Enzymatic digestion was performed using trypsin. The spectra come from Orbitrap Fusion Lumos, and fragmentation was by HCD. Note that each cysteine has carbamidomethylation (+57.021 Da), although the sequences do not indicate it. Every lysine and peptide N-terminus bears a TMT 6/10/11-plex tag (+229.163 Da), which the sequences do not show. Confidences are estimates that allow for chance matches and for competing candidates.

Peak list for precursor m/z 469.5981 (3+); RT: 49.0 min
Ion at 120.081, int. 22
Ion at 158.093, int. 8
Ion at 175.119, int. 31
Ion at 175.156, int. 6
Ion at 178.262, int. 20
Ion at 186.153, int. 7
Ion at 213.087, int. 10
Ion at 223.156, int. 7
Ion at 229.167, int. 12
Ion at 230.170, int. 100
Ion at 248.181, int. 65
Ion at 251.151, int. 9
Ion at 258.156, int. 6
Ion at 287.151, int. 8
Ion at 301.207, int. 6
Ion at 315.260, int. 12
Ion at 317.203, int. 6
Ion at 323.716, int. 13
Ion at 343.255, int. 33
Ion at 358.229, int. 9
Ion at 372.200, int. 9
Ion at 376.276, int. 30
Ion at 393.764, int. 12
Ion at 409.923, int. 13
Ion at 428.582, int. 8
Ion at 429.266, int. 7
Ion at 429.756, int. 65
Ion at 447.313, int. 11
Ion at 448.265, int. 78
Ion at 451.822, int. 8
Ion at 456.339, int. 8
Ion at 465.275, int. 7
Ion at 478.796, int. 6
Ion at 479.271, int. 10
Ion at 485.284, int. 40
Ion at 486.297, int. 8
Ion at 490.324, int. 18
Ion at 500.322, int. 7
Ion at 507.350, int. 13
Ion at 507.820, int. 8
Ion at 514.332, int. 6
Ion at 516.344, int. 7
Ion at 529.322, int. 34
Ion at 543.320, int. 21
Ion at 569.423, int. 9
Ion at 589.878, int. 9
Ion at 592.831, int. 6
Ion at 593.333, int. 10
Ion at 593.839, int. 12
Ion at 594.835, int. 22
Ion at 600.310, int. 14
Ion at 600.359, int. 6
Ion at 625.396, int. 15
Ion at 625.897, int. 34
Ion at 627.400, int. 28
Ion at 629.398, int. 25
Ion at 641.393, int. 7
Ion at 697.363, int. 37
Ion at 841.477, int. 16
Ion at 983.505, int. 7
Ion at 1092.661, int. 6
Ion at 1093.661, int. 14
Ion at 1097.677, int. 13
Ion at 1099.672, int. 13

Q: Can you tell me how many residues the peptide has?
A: 9 residues in total.

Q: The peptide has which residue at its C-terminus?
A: That is arginine (R).

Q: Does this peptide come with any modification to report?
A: Yes, it carries oxidation on M8.

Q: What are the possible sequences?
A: LFRPDLNM[Oxidation]R, 99%

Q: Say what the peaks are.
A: 175.119 (y1), 343.255 (b1), 490.324 (b2), 323.716 (b3^2+), 429.756 (b5^2+), 486.297 (b6^2+), 543.320 (b7^2+), 158.093 (y1-NH3), 258.156 (y2-CH4SO), 372.200 (y3-CH4SO), 485.284 (y4-CH4SO), 600.310 (y5-CH4SO), 697.363 (y6-CH4SO), 629.398 (b3-NH3), 841.477 (b5-NH3), 315.260 (a1), 448.265 (prec-CH4SO^3+), 120.081 (imm. F), 230.170 (intact tag)

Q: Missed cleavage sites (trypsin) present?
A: Count: 0.

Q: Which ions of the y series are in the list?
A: y1.

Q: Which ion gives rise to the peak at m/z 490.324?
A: At m/z 490.324 the ion is b2, which denotes the first 2 residues (LF), charge 1+.